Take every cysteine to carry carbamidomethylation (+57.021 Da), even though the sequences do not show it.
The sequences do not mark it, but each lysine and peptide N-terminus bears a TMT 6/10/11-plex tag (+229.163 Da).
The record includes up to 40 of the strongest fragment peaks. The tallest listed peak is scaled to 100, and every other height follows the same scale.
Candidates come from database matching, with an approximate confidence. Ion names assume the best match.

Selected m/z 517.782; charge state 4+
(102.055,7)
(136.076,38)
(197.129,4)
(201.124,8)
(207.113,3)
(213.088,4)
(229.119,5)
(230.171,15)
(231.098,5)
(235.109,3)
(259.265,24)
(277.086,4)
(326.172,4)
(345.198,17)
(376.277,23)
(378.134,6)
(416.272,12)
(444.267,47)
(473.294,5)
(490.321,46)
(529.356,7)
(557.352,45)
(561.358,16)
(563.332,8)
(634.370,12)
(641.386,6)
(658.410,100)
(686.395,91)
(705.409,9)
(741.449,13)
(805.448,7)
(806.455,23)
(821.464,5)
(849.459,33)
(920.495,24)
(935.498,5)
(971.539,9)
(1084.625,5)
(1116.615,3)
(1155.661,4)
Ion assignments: 102.06 is Imm-E, 136.08 is Imm-Y, 207.11 is internal YA-CO, 213.09 is internal TE-H2O, 230.17 is cleaved tag, 231.10 is internal TE, 235.11 is internal YA, 277.09 is internal EM[+15.9949], 345.20 is b1, 376.28 is y1, 378.13 is internal TEM[+15.9949], 416.27 is a2, 444.27 is b2, 473.29 is y2-NH3, 490.32 is y2, 529.36 is a3, 557.35 is b3, 561.36 is y3, 641.39 is y4-NH3, 658.41 is y4, 686.40 is b4, 741.45 is y5-CH4SO, 805.45 is y5, 821.46 is a5, 849.46 is b5, 920.50 is b6, 971.54 is y7-CH4SO, 1084.63 is y8-CH4SO, 1116.62 is b8-H2O, 1155.66 is y9-CH4SO
Likeliest peptide: DVIEYALTEM[+15.9949]PANK
Match confidence: 99%
Next best: none
PTMs: oxidation on M10; Molecular formula: C86[13C]8H152N18[15N]2O29S; Backbone bonds with an ion: 11 of 13; Measured neutral mass: 2067.099 Da; Order taken from the database: L7-E9

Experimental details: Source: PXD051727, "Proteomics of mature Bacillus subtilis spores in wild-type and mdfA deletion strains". The sample under study is from Bacillus subtilis PY79. Sample details: strain: PY79; material: mature spores; extract: high pH reversed-phase peptide fraction; fraction: 3. Proteins were cut into peptides with trypsin. Recorded on Orbitrap Fusion.